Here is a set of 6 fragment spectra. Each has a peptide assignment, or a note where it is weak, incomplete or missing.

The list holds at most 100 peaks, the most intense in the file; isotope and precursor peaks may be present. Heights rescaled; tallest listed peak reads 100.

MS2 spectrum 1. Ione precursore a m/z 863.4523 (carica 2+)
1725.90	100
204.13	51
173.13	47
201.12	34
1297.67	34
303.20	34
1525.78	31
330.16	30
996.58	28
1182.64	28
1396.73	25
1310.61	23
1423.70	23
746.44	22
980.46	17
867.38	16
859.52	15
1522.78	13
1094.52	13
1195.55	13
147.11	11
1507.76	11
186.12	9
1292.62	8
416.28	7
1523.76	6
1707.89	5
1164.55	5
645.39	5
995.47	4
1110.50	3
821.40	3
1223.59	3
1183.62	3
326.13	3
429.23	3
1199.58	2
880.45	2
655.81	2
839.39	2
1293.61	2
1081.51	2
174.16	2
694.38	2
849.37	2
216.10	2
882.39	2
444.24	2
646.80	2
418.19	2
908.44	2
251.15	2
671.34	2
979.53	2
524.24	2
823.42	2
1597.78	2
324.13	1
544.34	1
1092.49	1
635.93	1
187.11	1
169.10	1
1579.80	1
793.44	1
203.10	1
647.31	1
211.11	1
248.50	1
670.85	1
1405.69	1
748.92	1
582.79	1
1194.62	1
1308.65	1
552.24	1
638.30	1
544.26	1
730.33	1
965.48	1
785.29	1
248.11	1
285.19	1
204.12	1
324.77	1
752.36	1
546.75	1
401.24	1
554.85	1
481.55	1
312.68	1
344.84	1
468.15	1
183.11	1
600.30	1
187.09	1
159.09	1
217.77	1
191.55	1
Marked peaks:
| m/z | ion |
|---|---|
| 1725.90 | prec |
| 204.13 | y2 |
| 173.13 | a2 |
| 201.12 | b2 |
| 1297.67 | y12 |
| 303.20 | y3 |
| 1525.78 | y14 |
| 330.16 | b3 |
| 996.58 | y9 |
| 1182.64 | y11 |
| 1396.73 | y13 |
| 1310.61 | b12 |
| 1423.70 | b13 |
| 746.44 | y7 |
| 980.46 | b9 |
| 867.38 | b8 |
| 859.52 | y8 |
| 1522.78 | b14 |
| 147.11 | y1 |
| 1507.76 | y14-H2O |
| 186.12 | y2-H2O |
| 1292.62 | b12-H2O |
| 416.28 | y4 |
| 1164.55 | b11-H2O |
| 645.39 | y6 |
| 429.23 | b4 |
| 655.81 | b12++ |
| 839.39 | a8 |
| 1081.51 | b10 |
| 849.37 | b8-H2O |
| 444.24 | ITTQ internal |
| 646.80 | b12-H2O++ |
| 251.15 | HI internal |
| 324.13 | GEH internal |
| 544.34 | y5 |
| 187.11 | y2-NH3 |
| 1579.80 | b15 |
| 203.10 | TT internal |
| 647.31 | b12-H2O++ isotope |
| 1405.69 | b13-H2O |
| 544.26 | b5 |
| 730.33 | b7 |
| 285.19 | y3-H2O |
| 401.24 | a4 |
| 183.11 | b2-H2O |
Ranking:
1. SIEVDGEHITTQIVGK (prob. 99%)
Modified residues: none
Intensity explained: 85%
Cleavages seen: 13 of 15
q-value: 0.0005

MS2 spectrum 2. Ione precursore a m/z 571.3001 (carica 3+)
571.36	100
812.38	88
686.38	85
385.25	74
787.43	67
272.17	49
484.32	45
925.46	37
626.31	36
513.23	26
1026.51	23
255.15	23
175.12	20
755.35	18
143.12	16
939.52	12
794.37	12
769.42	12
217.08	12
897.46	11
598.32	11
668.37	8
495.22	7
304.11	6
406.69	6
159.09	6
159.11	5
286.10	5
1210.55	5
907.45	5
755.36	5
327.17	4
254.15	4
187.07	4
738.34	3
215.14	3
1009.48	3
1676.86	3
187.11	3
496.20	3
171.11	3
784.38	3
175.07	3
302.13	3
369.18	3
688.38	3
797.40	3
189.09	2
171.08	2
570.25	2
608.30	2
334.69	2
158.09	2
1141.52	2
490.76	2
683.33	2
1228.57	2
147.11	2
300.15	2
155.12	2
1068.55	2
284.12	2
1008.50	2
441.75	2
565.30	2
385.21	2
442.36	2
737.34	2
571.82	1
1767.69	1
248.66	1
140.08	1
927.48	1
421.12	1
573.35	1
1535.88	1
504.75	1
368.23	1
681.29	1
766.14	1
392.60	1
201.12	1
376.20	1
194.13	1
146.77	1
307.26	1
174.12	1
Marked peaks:
| m/z | ion |
|---|---|
| 812.38 | b8 |
| 686.38 | y6 |
| 385.25 | y3 |
| 787.43 | y7 |
| 272.17 | y2 |
| 484.32 | y4 |
| 925.46 | b9 |
| 626.31 | b6 |
| 513.23 | b5 |
| 1026.51 | b10 |
| 255.15 | y2-NH3 |
| 175.12 | y1 |
| 143.12 | GL-CO internal |
| 939.52 | y9-H2O |
| 794.37 | b8-H2O |
| 769.42 | y7-H2O |
| 217.08 | TD internal |
| 598.32 | a6 |
| 668.37 | y6-H2O |
| 495.22 | b5-H2O |
| 304.11 | TDS internal |
| 406.69 | b8++ |
| 159.11 | SV-CO internal |
| 286.10 | TDS-H2O internal |
| 1210.55 | b12-H2O |
| 907.45 | b9-H2O |
| 755.36 | b7 |
| 327.17 | b3 |
| 187.07 | GE internal |
| 215.14 | LT internal |
| 1009.48 | b10-NH3 |
| 187.11 | SV internal |
| 496.20 | b5-NH3 |
| 171.11 | GL internal |
| 302.13 | DSV internal |
| 369.18 | b7-H2O++ |
| 189.09 | TD-CO internal |
| 608.30 | b6-H2O |
| 334.69 | y6-H2O++ |
| 158.09 | y1-NH3 |
| 1228.57 | b12 |
| 300.15 | GEI internal |
| 155.12 | b1 |
| 284.12 | DSV-H2O internal |
| 1008.50 | b10-H2O |
| 441.75 | y8-H2O++ |
| 565.30 | prec-H2O+++ |
| 385.21 | y7-H2O++ |
| 737.34 | b7-H2O |
| 504.75 | b10-H2O++ |
| 368.23 | y3-NH3 |
Ranking:
1. [Delta:H(2)C(2)]-KGDGEIEGLTDSVLPR (prob. 90%)
Modified residues: an acetaldehyde adduct on the N-terminus
Intensity explained: 80%
Cleavages seen: 12 of 15
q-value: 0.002

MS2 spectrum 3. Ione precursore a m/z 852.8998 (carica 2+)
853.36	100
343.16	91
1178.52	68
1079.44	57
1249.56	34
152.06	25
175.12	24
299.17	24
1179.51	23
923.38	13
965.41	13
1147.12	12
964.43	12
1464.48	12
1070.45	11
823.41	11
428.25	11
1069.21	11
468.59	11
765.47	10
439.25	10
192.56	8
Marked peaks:
| m/z | ion |
|---|---|
| 343.16 | b3 |
| 1178.52 | y11 |
| 1079.44 | y10 |
| 1249.56 | y12 |
| 299.17 | NLA internal |
Ranking:
1. LDNLAVDTTN[Deamidated]EANDAK (prob. 45%)
2. LDNLAVDTTNEAN[Deamidated]DAK (prob. 35%)
Same sequence; the site is what is uncertain.

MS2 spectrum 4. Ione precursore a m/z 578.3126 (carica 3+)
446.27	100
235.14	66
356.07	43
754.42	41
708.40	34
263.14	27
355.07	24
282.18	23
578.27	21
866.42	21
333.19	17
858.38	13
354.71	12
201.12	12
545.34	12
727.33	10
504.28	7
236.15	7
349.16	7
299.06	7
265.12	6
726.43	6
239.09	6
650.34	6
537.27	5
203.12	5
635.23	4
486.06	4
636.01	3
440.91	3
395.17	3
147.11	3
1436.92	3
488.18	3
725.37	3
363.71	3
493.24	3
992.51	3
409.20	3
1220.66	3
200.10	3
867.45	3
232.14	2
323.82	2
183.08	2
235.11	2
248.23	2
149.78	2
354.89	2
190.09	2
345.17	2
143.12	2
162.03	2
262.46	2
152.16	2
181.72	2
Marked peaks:
| m/z | ion |
|---|---|
| 235.14 | b4++ |
| 754.42 | b7 |
| 866.42 | y7 |
| 650.34 | y5 |
| 537.27 | y4 |
| 147.11 | y1 |
| 409.20 | y3 |
| 200.10 | b2 |
| 183.08 | b2-NH3 |
Ranking:
1. AQLRN[Deamidated]GLISELQFDK (prob. 90%)
Modified residues: deamidation on N5
Intensity explained: 24%
Cleavages seen: 8 of 14

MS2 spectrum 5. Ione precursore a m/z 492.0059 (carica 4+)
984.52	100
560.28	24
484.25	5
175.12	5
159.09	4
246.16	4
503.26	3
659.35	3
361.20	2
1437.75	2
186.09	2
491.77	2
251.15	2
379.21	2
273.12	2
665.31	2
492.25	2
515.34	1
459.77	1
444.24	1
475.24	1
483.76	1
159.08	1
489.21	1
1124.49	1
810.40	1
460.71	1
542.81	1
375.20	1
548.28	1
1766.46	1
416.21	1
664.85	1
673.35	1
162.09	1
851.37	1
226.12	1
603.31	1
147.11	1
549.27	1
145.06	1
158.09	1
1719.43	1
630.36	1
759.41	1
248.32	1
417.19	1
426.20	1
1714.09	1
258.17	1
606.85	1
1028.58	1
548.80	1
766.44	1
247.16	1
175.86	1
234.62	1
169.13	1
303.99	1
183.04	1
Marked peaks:
| m/z | ion |
|---|---|
| 560.28 | b5 |
| 175.12 | y1 |
| 659.35 | b11++ |
| 673.35 | b6 |
| 158.09 | y1-NH3 |
| 759.41 | y12++ |
Ranking:
1. SLMDLLKQEKMSQEQR selected as M+1 (prob. 60%)

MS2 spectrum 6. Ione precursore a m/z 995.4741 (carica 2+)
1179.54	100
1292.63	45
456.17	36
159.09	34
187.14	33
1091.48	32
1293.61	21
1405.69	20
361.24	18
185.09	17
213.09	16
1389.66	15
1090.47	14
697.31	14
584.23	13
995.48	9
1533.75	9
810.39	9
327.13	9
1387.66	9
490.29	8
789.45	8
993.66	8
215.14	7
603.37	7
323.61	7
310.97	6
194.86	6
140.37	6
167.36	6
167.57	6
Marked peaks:
| m/z | ion |
|---|---|
| 1179.54 | y9 |
| 1292.63 | y10 |
| 456.17 | b4 |
| 159.09 | W immonium |
| 187.14 | TI-CO internal |
| 1405.69 | y11 |
| 361.24 | y3 |
| 185.09 | a2 |
| 213.09 | b2 |
| 697.31 | b6 |
| 584.23 | b5 |
| 1533.75 | y12 |
| 810.39 | b7 |
| 327.13 | b3 |
| 490.29 | y4 |
| 789.45 | y6 |
| 215.14 | TI internal |
| 603.37 | y5 |
Ranking:
1. DPNEQLIC[Carbamidomethyl]DDWLETIK selected as M+1 (prob. 90%)
Modified residues: carbamidomethylation on C8
Intensity explained: 74%
Cleavages seen: 10 of 15
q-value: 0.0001

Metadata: The sample was taken from Caenorhabditis elegans. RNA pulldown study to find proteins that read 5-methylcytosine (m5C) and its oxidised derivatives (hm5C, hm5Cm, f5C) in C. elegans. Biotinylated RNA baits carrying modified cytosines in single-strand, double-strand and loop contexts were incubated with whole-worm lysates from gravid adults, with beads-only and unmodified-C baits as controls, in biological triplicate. Cleaved with trypsin. The spectra were recorded on Q Exactive. Processing: isotope clusters collapsed and converted to charge 1; other peaks left as measured.